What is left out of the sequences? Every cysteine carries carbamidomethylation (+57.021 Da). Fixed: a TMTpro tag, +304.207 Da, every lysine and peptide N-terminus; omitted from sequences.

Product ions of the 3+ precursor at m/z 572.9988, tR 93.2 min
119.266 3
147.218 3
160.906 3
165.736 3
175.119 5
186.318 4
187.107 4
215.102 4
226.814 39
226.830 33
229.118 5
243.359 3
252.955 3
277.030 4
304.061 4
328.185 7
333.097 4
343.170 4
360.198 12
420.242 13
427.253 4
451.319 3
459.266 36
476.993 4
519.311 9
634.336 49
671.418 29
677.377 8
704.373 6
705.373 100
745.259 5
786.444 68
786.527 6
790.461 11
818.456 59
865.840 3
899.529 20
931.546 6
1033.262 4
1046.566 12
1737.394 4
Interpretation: DVDALIDVLVNAR
Posterior probability: 99%
Mods: only the fixed ones | Molecular formula: C69[13C]7H130N18[15N]2O24 | Theoretical neutral mass: 1715.9742 Da | Matched intensity: 77% | Bond coverage: 10 of 12 | Measured neutral mass: 1715.975 Da
Interpreted peaks: 175.119 -> y1, 360.198 -> y3, 459.266 -> y4, 671.418 -> y6, 786.444 -> y7, 899.529 -> y8, 420.242 -> b1, 519.311 -> b2, 634.336 -> b3, 705.373 -> b4, 818.456 -> b5, 931.546 -> b6, 1046.566 -> b7, 343.170 -> y3-NH3, 677.377 -> a4, 790.461 -> a5, 187.107 -> int(VD-CO), 215.102 -> int(VD), 229.118 -> int(ID), 328.185 -> int(IDV), 427.253 -> int(DVLV)

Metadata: The protease here was trypsin. The mass spectrometer was Orbitrap Fusion Lumos.